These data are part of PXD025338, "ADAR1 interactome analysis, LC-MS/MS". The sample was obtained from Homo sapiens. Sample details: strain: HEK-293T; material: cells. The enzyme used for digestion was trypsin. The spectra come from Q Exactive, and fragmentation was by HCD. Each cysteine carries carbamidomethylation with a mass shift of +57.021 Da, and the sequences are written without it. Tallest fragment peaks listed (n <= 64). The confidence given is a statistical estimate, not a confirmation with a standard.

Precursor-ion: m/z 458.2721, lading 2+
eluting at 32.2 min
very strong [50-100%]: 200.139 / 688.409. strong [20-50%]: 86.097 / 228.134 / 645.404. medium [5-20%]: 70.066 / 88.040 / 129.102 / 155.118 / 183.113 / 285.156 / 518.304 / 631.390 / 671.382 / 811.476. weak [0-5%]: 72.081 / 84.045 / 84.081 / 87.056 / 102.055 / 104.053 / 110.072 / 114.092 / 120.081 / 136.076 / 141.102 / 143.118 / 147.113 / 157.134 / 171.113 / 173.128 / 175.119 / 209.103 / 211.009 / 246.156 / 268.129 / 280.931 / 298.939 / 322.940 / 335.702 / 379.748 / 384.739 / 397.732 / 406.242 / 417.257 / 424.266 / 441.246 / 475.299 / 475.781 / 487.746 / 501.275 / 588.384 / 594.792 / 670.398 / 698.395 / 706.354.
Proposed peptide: NIGLTK(carb)AR
Match probability: 90%
Mods: carbamylation on K6 | Theoretical neutral mass: 914.5298 Da | Matched intensity: 68% | Bonds covered: 6 of 7 | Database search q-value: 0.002 | From protein: Double-stranded RNA-specific adenosine deaminase (ADAR, P55265) | Protein positions: 321-328 | Species: Homo sapiens
Peak identities: 86.097 -> immonium L/I; 87.056 -> a1; 143.118 -> int. IG-CO; 171.113 -> int. IG; 175.119 -> y1; 200.139 -> a2; 228.134 -> b2; 246.156 -> y2; 268.129 -> b3-NH3; 285.156 -> b3; 417.257 -> y3; 501.275 -> y4-NH3; 518.304 -> y4; 631.390 -> y5; 671.382 -> y6-NH3; 688.409 -> y6